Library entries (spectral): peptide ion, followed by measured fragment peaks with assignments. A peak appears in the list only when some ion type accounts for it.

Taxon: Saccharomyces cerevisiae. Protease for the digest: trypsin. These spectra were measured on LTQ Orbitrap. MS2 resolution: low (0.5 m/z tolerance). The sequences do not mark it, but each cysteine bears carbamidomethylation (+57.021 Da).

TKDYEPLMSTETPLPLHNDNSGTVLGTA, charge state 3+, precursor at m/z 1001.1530
[637.37, 8] (b5)
[803.65, 16] (y16(2+))
[854.07, 8] (y17(2+))
[918.90, 29] (y18(2+) or b25(3+))
[937.84, 16] (b26(3+))
[971.79, 53] (b27(3+))
[978.50, 9] (b8)
[979.56, 5] (b8 iso1)
[1065.45, 9] (b9)
[1066.59, 5] (b9 iso1)
[1092.24, 7] (b19(2+))
[1174.37, 17] (y23-H2O(2+))
[1183.40, 28] (y23(2+) or b21-H2O(2+))
[1192.71, 7] (b21(2+))
[1271.80, 15] (b23(2+))
[1295.48, 9] (b11)
[1312.22, 9] (b24-H2O(2+))
[1321.37, 100] (b24(2+))
[1377.63, 39] (b25(2+))
[1379.57, 8] (b12-NH3)
[1395.58, 7] (y14)
[1396.62, 9] (b12)
[1397.73, 6] (b12 iso1)
[1406.45, 27] (b26(2+))
[1606.68, 8] (b14)
Chance of being right: 99%

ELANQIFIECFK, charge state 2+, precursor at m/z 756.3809
[454.20, 28] (y3)
[565.38, 7] (y4-H2O)
[583.30, 70] (y4)
[635.33, 20] (y10(2+))
[651.46, 45] (b6-H2O)
[669.44, 16] (b6)
[696.44, 13] (y5)
[746.90, 85] (parent-H2O(2+))
[843.48, 100] (y6)
[956.72, 33] (y7)
Chance of being right: 99%